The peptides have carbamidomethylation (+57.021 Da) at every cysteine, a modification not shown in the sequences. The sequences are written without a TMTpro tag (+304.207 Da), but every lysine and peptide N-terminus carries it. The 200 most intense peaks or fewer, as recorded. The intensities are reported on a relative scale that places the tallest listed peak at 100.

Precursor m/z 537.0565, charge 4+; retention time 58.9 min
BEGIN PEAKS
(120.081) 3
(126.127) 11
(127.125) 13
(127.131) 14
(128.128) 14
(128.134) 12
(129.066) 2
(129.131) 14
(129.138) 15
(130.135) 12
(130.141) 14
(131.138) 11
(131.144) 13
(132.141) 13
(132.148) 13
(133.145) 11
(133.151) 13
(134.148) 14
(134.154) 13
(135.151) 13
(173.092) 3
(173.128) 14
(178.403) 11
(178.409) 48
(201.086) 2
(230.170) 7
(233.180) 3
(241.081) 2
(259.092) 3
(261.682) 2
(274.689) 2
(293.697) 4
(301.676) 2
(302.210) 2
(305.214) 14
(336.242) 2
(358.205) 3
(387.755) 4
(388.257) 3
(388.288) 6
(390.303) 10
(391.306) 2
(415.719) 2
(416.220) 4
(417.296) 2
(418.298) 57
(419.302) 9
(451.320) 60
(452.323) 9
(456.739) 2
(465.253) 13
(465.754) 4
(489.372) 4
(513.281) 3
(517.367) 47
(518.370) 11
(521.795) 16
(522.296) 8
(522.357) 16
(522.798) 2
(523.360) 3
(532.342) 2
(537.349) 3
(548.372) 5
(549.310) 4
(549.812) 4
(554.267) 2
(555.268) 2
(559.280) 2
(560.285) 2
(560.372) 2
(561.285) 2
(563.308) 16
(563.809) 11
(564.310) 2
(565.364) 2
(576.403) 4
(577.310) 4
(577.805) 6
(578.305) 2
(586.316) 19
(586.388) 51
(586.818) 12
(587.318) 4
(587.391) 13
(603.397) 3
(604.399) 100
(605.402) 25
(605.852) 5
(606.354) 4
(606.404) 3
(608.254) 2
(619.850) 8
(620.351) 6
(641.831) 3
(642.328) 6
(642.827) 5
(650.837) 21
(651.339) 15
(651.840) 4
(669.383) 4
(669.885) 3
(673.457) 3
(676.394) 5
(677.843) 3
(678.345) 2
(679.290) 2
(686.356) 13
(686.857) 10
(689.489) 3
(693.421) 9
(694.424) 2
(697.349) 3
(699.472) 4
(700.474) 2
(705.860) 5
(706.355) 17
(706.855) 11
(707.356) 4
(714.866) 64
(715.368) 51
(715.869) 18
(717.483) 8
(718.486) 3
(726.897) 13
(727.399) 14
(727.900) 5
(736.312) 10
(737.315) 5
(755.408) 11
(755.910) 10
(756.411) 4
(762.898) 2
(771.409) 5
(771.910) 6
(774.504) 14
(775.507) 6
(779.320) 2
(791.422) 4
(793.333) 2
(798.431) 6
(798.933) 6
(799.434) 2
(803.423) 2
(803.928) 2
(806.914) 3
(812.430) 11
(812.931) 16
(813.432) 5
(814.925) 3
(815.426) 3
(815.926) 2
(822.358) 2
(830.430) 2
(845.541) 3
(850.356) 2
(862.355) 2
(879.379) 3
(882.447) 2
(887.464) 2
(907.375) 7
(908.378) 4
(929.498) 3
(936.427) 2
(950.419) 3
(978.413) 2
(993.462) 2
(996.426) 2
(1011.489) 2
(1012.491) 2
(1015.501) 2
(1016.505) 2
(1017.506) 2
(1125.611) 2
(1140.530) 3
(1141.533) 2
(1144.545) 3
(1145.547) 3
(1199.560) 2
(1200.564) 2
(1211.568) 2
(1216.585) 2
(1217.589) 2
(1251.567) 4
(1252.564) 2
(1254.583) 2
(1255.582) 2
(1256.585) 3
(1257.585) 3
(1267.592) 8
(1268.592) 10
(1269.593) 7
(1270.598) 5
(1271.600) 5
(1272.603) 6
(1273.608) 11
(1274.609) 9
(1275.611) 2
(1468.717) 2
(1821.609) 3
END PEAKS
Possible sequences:
1. LVSIGAEEIVDGNAK with a sodium ion in place of a proton (+21.982 Da) (unlocalised): probable
From protein: Alpha-actinin-4 (ACTN4, O43707)
Residues: 126-140
Taxon: Homo sapiens
Assigned peaks:
b3: 604.399
y11++: 714.866
y1: 451.320
b1: 418.298
y11++ iso1: 715.368
b3-H2O: 586.388
b2: 517.367
b3 iso1: 605.402
y9++: 650.837
y8++: 586.316
y11++ iso2: 715.869
y11-NH3++: 706.355
y2: 522.357
y7++: 521.795
y9++ iso1: 651.339
tag reporter: 129.138
tag reporter: 129.131
tag reporter: 130.141
tag reporter: 134.148
b5: 774.504
tag reporter: 128.128
whole tag: 305.214
tag reporter: 127.131
tag reporter: 132.141
tag reporter: 135.151
b3-H2O iso1: 587.391
y6++: 465.253
tag reporter: 131.144
y10++: 686.356
tag reporter: 134.154
tag reporter: 132.148
tag reporter: 133.151
tag reporter: 127.125
tag reporter: 130.135
tag reporter: 128.134
y8++ iso1: 586.818
tag reporter: 131.138
y11-NH3++ iso1: 706.855
tag reporter: 133.145
b2 iso1: 518.370
tag reporter: 126.127
a1: 390.303
y10++ iso1: 686.857
b1 iso1: 419.302
y1 iso1: 452.323
y4: 693.421
y7++ iso1: 522.296
b4: 717.483
y9-NH3++: 642.328
b5 iso1: 775.507
y12++ iso1: 771.910
y8-NH3++: 577.805
y11-H2O++: 705.860
y12++: 771.409
y9-NH3++ iso1: 642.827
y4-NH3: 676.394
a3: 576.403
y8++ iso2: 587.318
b4-H2O: 699.472
a2: 489.372
y8-H2O++: 577.310
y11-NH3++ iso2: 707.356
y6++ iso1: 465.754
y9++ iso2: 651.840
y10-NH3++: 677.843
b4 iso1: 718.486
y9-H2O++: 641.831
int(AE-CO): 173.092
b3 iso2: 606.404
y13++: 814.925
y2 iso1: 523.360
y7-NH3++: 513.281
y6: 929.498
b6: 845.541
y13++ iso1: 815.426
int(EE): 259.092
a4: 689.489
y4 iso1: 694.424
y8-NH3++ iso1: 578.305
y5++: 415.719
y6-NH3++: 456.739
y10-NH3++ iso1: 678.345
int(GA): 129.066
y13++ iso2: 815.926
int(AE): 201.086
y2++: 261.682
a1 iso1: 391.306
y7++ iso2: 522.798
y5: 830.430
int(EE-H2O): 241.081
b4-H2O iso1: 700.474
y12-NH3++: 762.898

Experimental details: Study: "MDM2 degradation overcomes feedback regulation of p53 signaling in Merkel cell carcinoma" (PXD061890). The sample was prepared from Homo sapiens. Proteins were proteolysed with trypsin. Recorded with HCD fragmentation (instrument: Orbitrap Fusion Lumos).